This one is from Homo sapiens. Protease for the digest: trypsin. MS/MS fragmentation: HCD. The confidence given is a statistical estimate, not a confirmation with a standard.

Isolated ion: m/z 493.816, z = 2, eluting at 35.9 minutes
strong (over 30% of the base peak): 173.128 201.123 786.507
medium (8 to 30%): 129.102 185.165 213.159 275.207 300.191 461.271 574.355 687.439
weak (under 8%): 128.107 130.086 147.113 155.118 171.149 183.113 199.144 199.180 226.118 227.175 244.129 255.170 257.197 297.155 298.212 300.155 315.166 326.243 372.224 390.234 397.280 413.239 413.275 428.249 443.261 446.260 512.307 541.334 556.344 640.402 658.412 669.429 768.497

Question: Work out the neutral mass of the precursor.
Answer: Taking the proton mass 1.00728 off the m/z and then multiplying by 2 gives 985.617 Da.

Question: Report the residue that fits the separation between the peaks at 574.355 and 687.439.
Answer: Between the peaks lies a gap of 113.084, matching leucine or isoleucine (L/I), for which the residue mass is 113.084.

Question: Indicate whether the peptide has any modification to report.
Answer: Nope.

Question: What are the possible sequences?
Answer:
#1 TVVLLADKK [very strong]

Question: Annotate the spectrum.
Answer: 147.113 is y1 +K, 275.207 is y2 +K, 390.234 is y3 +D, 461.271 is y4 +A, 574.355 is y5 +L, 687.439 is y6 +L, 786.507 is y7 +V, 201.123 is b2 +TV, 300.191 is b3 +V, 413.275 is b4 +L, 129.102 is y1-H2O, 130.086 is y1-NH3, 257.197 is y2-H2O, 372.224 is y3-H2O, 443.261 is y4-H2O, 556.344 is y5-H2O, 669.429 is y6-H2O, 768.497 is y7-H2O, 183.113 is b2-H2O, 173.128 is a2, 171.149 is int(VV-CO), 185.165 is int(VL-CO), 199.144 is int(VV), 199.180 is int(LL-CO), 213.159 is int(VL), 227.175 is int(LL), 244.129 is int(DK), 298.212 is int(LLA), 300.155 is int(LAD), 315.166 is int(ADK), 326.243 is int(VLL), 397.280 is int(VLLA), 413.239 is int(LLAD), 428.249 is int(LADK)